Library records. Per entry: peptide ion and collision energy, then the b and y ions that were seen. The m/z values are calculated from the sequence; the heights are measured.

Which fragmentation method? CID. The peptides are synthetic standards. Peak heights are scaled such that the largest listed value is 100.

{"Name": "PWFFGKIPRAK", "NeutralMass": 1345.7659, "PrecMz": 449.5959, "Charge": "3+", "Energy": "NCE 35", "masses": [147.11, 187.63, 236.16, 284.14, 292.70, 356.75, 374.25, 382.20, 385.26, 431.21, 438.74, 458.79, 471.30, 487.27, 532.32, 565.32, 578.28, 584.39, 600.84, 625.36, 635.30, 763.39, 769.50, 876.48], "heights": [3.0, 2.0, 4.0, 20.0, 12.0, 2.0, 19.0, 7.0, 8.0, 100.0, 30.0, 7.0, 87.0, 17.0, 85.0, 6.0, 5.0, 16.0, 13.0, 51.0, 15.0, 15.0, 3.0, 2.0], "ann": ["y1", "y3++", "y4++", "b2", "y5++", "y6++", "y3", "b6++", "y7++", "b3", "b7++", "y8++", "y4", "b8++", "y9++", "b9++", "b4", "y5", "b10++", "y10++", "b5", "b6", "y7", "b7"]}

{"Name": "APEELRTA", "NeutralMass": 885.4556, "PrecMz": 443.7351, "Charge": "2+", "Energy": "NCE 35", "masses": [169.10, 191.10, 298.14, 347.20, 348.69, 359.69, 399.21, 408.22, 427.18, 460.29, 540.27, 589.33, 696.37, 718.37, 815.43], "heights": [6.0, 3.0, 4.0, 8.0, 3.0, 2.0, 8.0, 100.0, 4.0, 10.0, 2.0, 14.0, 3.0, 22.0, 2.0], "ann": ["b2", "y2", "b3", "y3", "b6++", "y6++", "b7++", "y7++", "b4", "y4", "b5", "y5", "b6", "y6", "y7"]}

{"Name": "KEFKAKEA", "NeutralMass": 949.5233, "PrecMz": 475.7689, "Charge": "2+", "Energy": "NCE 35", "masses": [219.10, 258.14, 302.68, 347.19, 405.21, 411.72, 418.23, 431.25, 604.35, 693.39, 732.44, 822.44, 861.48], "heights": [4.0, 14.0, 1.0, 4.0, 2.0, 2.0, 8.0, 29.0, 4.0, 73.0, 4.0, 100.0, 10.0], "ann": ["y2", "b2", "b5++", "y3", "b3", "y7++", "y4", "b7++", "b5", "y6", "b6", "y7", "b7"]}

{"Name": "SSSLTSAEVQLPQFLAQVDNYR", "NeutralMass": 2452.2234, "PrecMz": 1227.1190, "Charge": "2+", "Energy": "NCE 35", "masses": [452.23, 476.24, 567.25, 634.30, 666.32, 675.84, 732.39, 763.35, 794.38, 796.41, 862.42, 865.42, 910.47, 978.50, 989.51, 990.47, 1040.03, 1096.57, 1103.56, 1125.57, 1183.60, 1200.61, 1253.63, 1328.67, 1350.68, 1463.76, 1475.74, 1588.82, 1591.82, 1659.86, 1690.89, 1787.92, 1819.93, 1886.99, 1890.97, 1978.00], "heights": [4.0, 1.0, 4.0, 1.0, 3.0, 2.0, 1.0, 2.0, 8.0, 2.0, 5.0, 17.0, 2.0, 8.0, 2.0, 5.0, 3.0, 4.0, 24.0, 9.0, 6.0, 4.0, 2.0, 3.0, 100.0, 27.0, 5.0, 8.0, 22.0, 4.0, 10.0, 5.0, 4.0, 6.0, 2.0, 3.0], "ann": ["y3", "b5", "y4", "b7", "y5", "y11++", "y12++", "b8", "y6", "y13++", "b9", "y7", "y15++", "y8", "y17++", "b10", "y18++", "y19++", "b11", "y9", "y21++", "b12", "y10", "b13", "y11", "y12", "b14", "b15", "y13", "b16", "y14", "b17", "y15", "b18", "y16", "y17"]}

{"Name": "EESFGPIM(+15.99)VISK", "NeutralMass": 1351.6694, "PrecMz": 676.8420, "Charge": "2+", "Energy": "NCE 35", "masses": [234.14, 259.09, 346.12, 347.23, 402.24, 430.75, 446.30, 493.19, 504.28, 547.80, 550.21, 593.33, 612.32, 706.42, 760.35, 803.47, 860.49, 907.39, 1006.46, 1007.56, 1094.59, 1119.54, 1206.57, 1223.63], "heights": [10.0, 4.0, 3.0, 8.0, 1.0, 5.0, 9.0, 4.0, 23.0, 29.0, 4.0, 16.0, 2.0, 2.0, 2.0, 46.0, 100.0, 2.0, 2.0, 14.0, 18.0, 6.0, 6.0, 1.0], "ann": ["y2", "b2", "b3", "y3", "y7++", "y8++", "y4", "b4", "y9++", "y10++", "b5", "y5", "y11++", "y6", "b7", "y7", "y8", "b8", "b9", "y9", "y10", "b10", "b11", "y11"]}

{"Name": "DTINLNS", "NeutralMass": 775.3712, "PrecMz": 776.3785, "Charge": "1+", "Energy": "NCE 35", "masses": [330.17, 444.21, 447.22, 557.29, 560.30, 661.35, 671.34], "heights": [2.0, 20.0, 10.0, 100.0, 6.0, 1.0, 54.0], "ann": ["b3", "b4", "y4", "b5", "y5", "y6", "b6"]}

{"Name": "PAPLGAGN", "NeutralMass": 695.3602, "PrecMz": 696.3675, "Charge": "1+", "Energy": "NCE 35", "masses": [266.15, 318.14, 379.23, 431.22, 436.26, 507.29, 528.28, 564.31, 599.31], "heights": [3.0, 3.0, 7.0, 1.0, 7.0, 15.0, 100.0, 12.0, 3.0], "ann": ["b3", "y4", "b4", "y5", "b5", "b6", "y6", "b7", "y7"]}

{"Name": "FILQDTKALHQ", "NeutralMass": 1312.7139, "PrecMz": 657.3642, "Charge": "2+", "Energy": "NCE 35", "masses": [261.16, 284.14, 374.24, 468.26, 470.75, 527.29, 583.83, 584.33, 617.33, 697.40, 812.43, 917.51, 940.48, 1030.59, 1053.57, 1166.65, 1167.65], "heights": [25.0, 16.7, 8.3, 16.7, 16.7, 83.3, 16.7, 100.0, 8.3, 25.0, 41.7, 8.3, 33.3, 33.3, 33.3, 25.0, 33.3], "ann": ["b2", "y2", "b3", "y4", "y8++", "y9++", "y10++", "b10++", "b5", "y6", "y7", "b8", "y8", "b9", "y9", "y10", "b10"]}

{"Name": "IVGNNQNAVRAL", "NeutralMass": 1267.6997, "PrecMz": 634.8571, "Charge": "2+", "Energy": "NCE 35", "masses": [203.14, 213.16, 270.18, 359.24, 384.22, 386.23, 443.25, 458.31, 498.27, 500.27, 528.78, 529.35, 533.79, 569.31, 578.32, 626.33, 643.39, 740.37, 771.45, 811.41, 885.49, 910.47, 999.53, 1056.55, 1066.58], "heights": [5.0, 4.0, 2.0, 30.0, 2.0, 1.0, 3.0, 12.0, 6.0, 2.0, 14.0, 18.0, 32.0, 100.0, 37.0, 81.0, 8.0, 3.0, 6.0, 5.0, 5.0, 9.0, 3.0, 22.0, 2.0], "ann": ["y2", "b2", "b3", "y3", "b4", "y7++", "y8++", "y4", "b5", "y9++", "y10++", "y5", "b10++", "b11++", "y11++", "b6", "y6", "b7", "y7", "b8", "y8", "b9", "y9", "y10", "b10"]}

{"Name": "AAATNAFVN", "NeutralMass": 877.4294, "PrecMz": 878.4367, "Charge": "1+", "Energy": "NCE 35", "masses": [450.23, 500.25, 564.28, 647.31, 665.33, 736.36, 746.38], "heights": [4.0, 11.0, 4.0, 16.0, 6.0, 11.0, 100.0], "ann": ["y4", "b6", "y5", "b7", "y6", "y7", "b8"]}

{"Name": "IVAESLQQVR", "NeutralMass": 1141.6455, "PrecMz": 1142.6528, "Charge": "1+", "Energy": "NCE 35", "masses": [402.25, 413.24, 500.27, 530.30, 613.36, 643.39, 730.42, 741.41, 859.46, 869.47, 930.50, 968.54, 1029.57], "heights": [3.0, 3.0, 3.0, 3.0, 6.0, 8.0, 100.0, 8.0, 4.0, 10.0, 3.0, 8.0, 2.0], "ann": ["y3", "b4", "b5", "y4", "b6", "y5", "y6", "b7", "y7", "b8", "y8", "b9", "y9"]}

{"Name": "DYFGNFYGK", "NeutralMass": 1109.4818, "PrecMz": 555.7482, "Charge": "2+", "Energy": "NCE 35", "masses": [204.13, 279.10, 367.20, 416.70, 426.17, 483.19, 498.23, 514.27, 597.23, 628.31, 685.33, 744.30, 832.40, 907.36], "heights": [4.0, 29.0, 6.0, 13.0, 13.0, 3.0, 3.0, 5.0, 2.0, 5.0, 50.0, 3.0, 100.0, 4.0], "ann": ["y2", "b2", "y3", "y7++", "b3", "b4", "y8++", "y4", "b5", "y5", "y6", "b6", "y7", "b7"]}